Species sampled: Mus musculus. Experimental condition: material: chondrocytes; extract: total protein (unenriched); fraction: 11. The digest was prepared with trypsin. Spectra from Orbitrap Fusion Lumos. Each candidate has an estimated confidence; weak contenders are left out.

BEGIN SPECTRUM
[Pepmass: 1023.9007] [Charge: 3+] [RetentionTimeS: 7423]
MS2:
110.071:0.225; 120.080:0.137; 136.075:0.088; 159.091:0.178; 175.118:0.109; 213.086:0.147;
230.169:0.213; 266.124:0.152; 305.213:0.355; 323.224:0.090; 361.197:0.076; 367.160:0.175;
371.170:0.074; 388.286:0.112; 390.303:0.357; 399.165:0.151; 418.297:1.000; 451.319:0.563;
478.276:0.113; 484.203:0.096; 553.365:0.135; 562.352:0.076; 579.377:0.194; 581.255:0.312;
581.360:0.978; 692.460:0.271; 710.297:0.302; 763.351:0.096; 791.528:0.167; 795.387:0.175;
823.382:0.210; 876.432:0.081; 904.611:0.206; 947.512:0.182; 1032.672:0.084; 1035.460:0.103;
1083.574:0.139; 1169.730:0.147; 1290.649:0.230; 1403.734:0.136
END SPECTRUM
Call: [TMTpro]-LYPPGDVDEIPDWVHQLVIQK[TMTpro], probability 0.99
Mods: a TMTpro tag on the N-terminus and a TMTpro tag on K21; Monoisotopic mass: 3068.6832 Da; Intensity explained: 79%; Bond coverage: 12 of 20; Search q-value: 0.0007; Protein: RNA demethylase ALKBH5 (Alkbh5, Q3TSG4); Position in protein: 156-176; Species: Mus musculus; Neutral mass: 3068.680 Da
Ion assignments: 110.07 immonium H, 136.08 immonium Y, 159.09 immonium W, 213.09 PD internal, 266.12 HQ internal, 305.21 whole tag, 367.16 PPGD internal, 390.30 a1, 399.17 PDW internal, 418.30 b1, 451.32 y1, 478.28 VHQL internal, 484.20 PGDVD internal, 553.37 a2, 562.35 y2-NH3, 579.38 y2, 581.26 PPGDVD internal, 581.36 b2, 692.46 y3, 763.35 PDWVHQ internal, 791.53 y4, 904.61 y5, 947.51 b6, 1032.67 y6, 1169.73 y7, 1290.65 b9, 1403.73 b10